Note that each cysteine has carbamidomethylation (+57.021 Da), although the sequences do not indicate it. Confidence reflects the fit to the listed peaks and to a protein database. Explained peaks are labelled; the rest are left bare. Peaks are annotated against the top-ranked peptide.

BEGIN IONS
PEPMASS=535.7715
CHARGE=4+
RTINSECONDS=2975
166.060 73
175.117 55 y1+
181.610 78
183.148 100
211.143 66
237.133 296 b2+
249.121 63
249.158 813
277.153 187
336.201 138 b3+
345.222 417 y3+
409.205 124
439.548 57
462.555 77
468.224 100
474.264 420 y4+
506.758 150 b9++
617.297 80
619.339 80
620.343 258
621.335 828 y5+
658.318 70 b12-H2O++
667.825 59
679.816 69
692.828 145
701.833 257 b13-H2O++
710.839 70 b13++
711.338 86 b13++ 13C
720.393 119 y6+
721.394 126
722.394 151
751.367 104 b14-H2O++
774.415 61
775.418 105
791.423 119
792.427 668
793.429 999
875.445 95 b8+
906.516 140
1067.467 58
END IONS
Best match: VHVMSHALHYGTSVFEGIR
ID confidence: near certain
Formula: C96H146N28O26S
Calculated monoisotopic mass: 2139.0684 Da
Bond coverage: 9 of 18
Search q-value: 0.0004

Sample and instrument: The enzyme used for digestion was trypsin. Acquired on Orbitrap Fusion Lumos with HCD.